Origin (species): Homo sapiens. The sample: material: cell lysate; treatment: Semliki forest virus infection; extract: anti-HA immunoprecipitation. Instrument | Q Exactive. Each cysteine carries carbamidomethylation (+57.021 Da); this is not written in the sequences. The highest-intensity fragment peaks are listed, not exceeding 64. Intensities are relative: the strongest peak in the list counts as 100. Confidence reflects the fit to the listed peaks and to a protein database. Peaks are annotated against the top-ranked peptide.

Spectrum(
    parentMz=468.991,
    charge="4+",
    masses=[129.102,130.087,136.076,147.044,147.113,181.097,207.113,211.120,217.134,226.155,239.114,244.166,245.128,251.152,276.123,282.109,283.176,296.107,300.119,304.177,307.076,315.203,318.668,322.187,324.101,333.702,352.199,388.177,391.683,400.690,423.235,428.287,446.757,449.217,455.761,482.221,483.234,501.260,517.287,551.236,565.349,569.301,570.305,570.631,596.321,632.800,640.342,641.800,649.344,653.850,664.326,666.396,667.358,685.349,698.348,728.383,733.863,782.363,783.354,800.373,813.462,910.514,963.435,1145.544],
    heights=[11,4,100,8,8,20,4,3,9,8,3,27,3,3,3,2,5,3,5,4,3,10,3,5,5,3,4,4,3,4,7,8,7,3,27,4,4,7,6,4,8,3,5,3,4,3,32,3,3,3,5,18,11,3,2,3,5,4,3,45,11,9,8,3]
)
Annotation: y1 at 147.11, y2 at 244.17, y3 at 315.20, y4 at 428.29, y5 at 565.35, y5^2 at 283.18, y6 at 666.40, y6^2 at 333.70, y7 at 813.46, y8 at 910.51, y8^2 at 455.76, y8^3 at 304.18, y14^3 at 517.29, y15^3 at 570.63, b2 at 324.10, b4 at 551.24, b4^2 at 276.12, b5 at 664.33, b8 at 963.44, b8^2 at 482.22, y1-18 at 129.10, y1-17 at 130.09, y2-18 at 226.16, y8-18^2 at 446.76, a2 at 296.11, TH-28 internal at 211.12, PF-28 internal at 217.13, TH internal at 239.11, PF internal at 245.13, HL internal at 251.15, PSD-18 internal at 282.11, PSD internal at 300.12, HLA internal at 322.19, THL internal at 352.20, CAR internal at 388.18, THLA internal at 423.24, PFTH internal at 483.23, CARL internal at 501.26, PFTHL internal at 596.32, PFTHLA internal at 667.36, Imm-Y at 136.08
Likeliest peptide: YCARLPSDPFTHLAPK (0.99)
Matched intensity: 70%
Bonds covered: 12 of 15
Observed mass: 1871.935 Da
Order not fixed by the main ion series: A3-R4, P6-D8